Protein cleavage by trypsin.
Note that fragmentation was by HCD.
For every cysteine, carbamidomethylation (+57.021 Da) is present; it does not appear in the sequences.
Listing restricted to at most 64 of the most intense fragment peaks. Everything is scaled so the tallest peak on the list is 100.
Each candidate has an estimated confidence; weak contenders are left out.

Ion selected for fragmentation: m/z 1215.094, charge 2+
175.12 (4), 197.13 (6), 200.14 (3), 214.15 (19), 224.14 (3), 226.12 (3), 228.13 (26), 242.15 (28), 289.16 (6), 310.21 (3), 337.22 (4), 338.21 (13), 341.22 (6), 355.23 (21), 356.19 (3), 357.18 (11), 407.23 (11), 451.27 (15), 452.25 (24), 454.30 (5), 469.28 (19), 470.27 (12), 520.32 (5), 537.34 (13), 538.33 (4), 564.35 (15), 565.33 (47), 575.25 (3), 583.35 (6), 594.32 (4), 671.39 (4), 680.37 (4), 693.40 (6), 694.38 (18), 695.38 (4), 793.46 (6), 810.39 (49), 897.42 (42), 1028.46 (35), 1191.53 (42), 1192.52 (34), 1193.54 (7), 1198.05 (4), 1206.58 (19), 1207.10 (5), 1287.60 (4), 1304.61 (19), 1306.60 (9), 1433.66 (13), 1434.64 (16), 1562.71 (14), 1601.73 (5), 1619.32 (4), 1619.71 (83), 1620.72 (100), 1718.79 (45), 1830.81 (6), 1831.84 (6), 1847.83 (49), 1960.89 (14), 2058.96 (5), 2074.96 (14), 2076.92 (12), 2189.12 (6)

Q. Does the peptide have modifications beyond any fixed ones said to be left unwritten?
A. No, nothing to report.

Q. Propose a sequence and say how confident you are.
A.
1. QLLNIEVGEEIYMSPFNYNR [0.99]

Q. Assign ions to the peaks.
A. 1620.72: y13 13C | 1619.71: y13 | 810.39: y6 | 1847.83: y15 | 565.33: b5-NH3 | 1718.79: y14 | 1191.53: y9 | 897.42: y7 | 1028.46: y8 | 242.15: b2 | 228.13: internal LN | 452.25: b4-NH3 | 355.23: b3 | 1304.61: y10 | 214.15: a2 | 469.28: b4 | 1206.58: prec-NH3 2+ | 694.38: b6-NH3 | 564.35: b5-H2O | 451.27: b4-H2O | 1562.71: y12 | 2074.96: y17 | 1960.89: y16 | 1433.66: y11 | 338.21: b3-NH3 | 357.18: internal NIE | 341.22: internal LLN | 1830.81: y15-NH3 | 693.40: b6-H2O | 289.16: y2 | 454.30: internal LLNI | 337.22: b3-H2O | 1287.60: y10-NH3 | 175.12: y1 | 200.14: internal LN-CO | 224.14: b2-H2O